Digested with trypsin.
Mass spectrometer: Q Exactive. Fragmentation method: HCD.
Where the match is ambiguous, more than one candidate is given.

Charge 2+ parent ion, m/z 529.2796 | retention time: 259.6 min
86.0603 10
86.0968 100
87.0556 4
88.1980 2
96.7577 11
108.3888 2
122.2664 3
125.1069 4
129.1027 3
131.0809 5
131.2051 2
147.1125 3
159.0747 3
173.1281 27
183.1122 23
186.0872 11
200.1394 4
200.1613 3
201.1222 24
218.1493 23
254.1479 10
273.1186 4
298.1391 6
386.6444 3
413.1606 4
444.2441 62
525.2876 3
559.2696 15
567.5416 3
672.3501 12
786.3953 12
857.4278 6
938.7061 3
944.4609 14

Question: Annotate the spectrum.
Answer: imm L/I 86.0968; imm N 87.0556; y1-H2O+ 129.1027; SA-CO internal 131.0809; y1+ 147.1125; SA internal 159.0747; a2+ 173.1281; b2-H2O+ 183.1122; AN internal 186.0872; y2-H2O+ 200.1394; b2+ 201.1222; y2+ 218.1493; b3-H2O+ 254.1479; SAN internal 273.1186; PEA internal 298.1391; y4+ 444.2441; y5+ 559.2696; y6+ 672.3501; y7+ 786.3953; y8+ 857.4278; y9+ 944.4609

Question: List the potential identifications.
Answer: LSANIDPEAK - confident